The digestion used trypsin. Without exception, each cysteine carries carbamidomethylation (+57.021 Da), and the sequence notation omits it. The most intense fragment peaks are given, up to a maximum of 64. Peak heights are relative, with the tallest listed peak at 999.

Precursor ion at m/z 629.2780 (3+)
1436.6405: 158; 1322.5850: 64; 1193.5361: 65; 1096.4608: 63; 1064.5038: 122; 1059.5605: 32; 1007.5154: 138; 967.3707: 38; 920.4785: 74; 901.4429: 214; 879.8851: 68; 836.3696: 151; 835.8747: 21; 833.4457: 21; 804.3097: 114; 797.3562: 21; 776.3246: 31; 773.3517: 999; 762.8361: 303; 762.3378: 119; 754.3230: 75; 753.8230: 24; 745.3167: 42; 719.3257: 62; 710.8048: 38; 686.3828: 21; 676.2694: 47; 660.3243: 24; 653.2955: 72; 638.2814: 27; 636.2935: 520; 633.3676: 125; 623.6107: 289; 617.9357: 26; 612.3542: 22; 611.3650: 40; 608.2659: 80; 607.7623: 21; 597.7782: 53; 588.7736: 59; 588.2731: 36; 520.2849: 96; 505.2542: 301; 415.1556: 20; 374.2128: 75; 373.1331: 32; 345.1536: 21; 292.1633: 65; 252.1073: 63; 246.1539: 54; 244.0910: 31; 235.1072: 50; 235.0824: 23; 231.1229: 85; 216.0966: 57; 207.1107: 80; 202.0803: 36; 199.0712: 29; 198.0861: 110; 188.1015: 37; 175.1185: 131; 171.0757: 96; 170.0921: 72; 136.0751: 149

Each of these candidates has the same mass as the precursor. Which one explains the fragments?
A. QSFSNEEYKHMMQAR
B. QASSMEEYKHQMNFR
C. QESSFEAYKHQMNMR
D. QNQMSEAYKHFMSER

A
Matched b and y ion counts: 14 for A, 1 for B, 1 for C and 1 for D.

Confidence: probable
Assigned peaks:
m/z 136.0751: immonium Y
m/z 175.1185: y1
m/z 188.1015: a2
m/z 198.0861: b2-18
m/z 199.0712: b2-17
m/z 202.0803: int. SN
m/z 207.1107: int. SF-28
m/z 216.0966: b2
m/z 235.1072: int. SF
m/z 244.0910: int. NE
m/z 246.1539: y2
m/z 292.1633: int. YK
m/z 345.1536: b3-18
m/z 373.1331: int. NEE
m/z 374.2128: y3
m/z 505.2542: y4
m/z 588.2731: y9-18(2+)
m/z 588.7736: y9-17(2+)
m/z 623.6107: p-17(3+)
m/z 636.2935: y5
m/z 653.2955: y10-17(2+)
m/z 753.8230: y12-17(2+)
m/z 762.3378: y12(2+)
m/z 773.3517: y6
m/z 804.3097: b7-18
m/z 835.8747: y13(2+)
m/z 901.4429: y7
m/z 967.3707: b8-18
m/z 1064.5038: y8
m/z 1096.4608: b9-17
m/z 1193.5361: y9
m/z 1322.5850: y10
m/z 1436.6405: y11